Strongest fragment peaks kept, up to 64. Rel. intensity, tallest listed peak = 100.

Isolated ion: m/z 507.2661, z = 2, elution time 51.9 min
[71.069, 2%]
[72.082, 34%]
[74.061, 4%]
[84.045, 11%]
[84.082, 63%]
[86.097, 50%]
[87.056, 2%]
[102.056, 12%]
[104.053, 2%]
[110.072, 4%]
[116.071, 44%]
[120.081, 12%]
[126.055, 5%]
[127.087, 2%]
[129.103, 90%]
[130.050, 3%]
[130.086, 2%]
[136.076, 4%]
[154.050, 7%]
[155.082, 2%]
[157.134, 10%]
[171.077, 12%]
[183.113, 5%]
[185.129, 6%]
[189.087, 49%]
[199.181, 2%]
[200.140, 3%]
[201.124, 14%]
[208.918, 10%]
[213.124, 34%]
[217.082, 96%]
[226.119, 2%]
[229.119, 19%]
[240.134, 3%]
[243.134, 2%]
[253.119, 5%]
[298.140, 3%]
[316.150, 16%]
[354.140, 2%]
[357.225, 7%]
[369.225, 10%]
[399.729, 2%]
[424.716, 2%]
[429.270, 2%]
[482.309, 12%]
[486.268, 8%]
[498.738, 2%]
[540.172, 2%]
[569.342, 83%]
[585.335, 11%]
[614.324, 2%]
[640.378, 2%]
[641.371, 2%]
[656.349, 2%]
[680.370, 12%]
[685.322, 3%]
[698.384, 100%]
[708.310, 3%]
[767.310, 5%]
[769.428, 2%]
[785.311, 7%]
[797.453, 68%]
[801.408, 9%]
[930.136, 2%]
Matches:
1. SEVESLRPP 99%
Modified residues: none
Elemental formula: C43H72N12O16
Theoretical neutral mass: 1012.5189 Da
Error: -1.3 ppm
Explained intensity: 69%
Bond coverage: 7 of 8
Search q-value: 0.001
From protein: Intermembrane lipid transfer protein VPS13A (VPS13A, Q96RL7)
Location: 3031-3039
Identified fragments:
mz,ion
72.082,immonium V
84.045,immonium E-18
86.097,immonium L/I
102.056,immonium E
116.071,y1
183.113,internal SL-18
189.087,a2
201.124,internal SL
213.124,y2
217.082,b2
229.119,internal EV
298.140,b3-18
316.150,b3
357.225,internal SLR
369.225,y3
482.309,y4
486.268,internal ESLR
569.342,y5
680.370,y6-18
698.384,y6
797.453,y7
801.408,b7

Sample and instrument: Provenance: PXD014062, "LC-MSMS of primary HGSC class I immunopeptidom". Sampled organism(s): Homo sapiens. Keep in mind that nobody digested this sample with a protease before measuring it. The mass spectrometer was Q Exactive HF.